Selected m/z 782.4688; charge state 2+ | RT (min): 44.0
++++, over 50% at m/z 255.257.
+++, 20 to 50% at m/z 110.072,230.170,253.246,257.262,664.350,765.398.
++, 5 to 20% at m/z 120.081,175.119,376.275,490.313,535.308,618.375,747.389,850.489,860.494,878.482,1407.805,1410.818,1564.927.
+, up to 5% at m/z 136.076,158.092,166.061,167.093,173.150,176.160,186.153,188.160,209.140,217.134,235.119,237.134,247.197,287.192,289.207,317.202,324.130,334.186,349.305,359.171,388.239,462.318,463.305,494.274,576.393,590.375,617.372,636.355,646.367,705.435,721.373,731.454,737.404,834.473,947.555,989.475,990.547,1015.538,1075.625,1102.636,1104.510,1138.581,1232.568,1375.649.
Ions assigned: {"y1+": 376.275, "y2+": 463.305, "y3+": 576.393, "y4+": 705.435, "y5+": 834.473, "y6+": 947.555, "y7+": 1075.625, "b3+": 617.372, "cleaved tag": 230.170}
Likeliest peptide: MK(tmt)QIEELSK(tmt)
Match probability: 90%
Modified residues: a TMT 6/10/11-plex tag on K2 and a TMT 6/10/11-plex tag on K9 | Cleavages seen: 7 of 8 | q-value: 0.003 | From protein: Cupin type-1 domain-containing protein (KIW84_050646, A0A9D4WJU6) | Protein's organism: Pisum sativum | Residues whose order the peaks leave open: M1-K2

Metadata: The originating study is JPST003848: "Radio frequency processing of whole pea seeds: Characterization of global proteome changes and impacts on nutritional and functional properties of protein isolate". Species of origin: Lathyrus oleraceus subsp. oleraceus. Experimental condition: material: seed protein isolate. The proteins underwent trypsin digestion. Run on Q Exactive.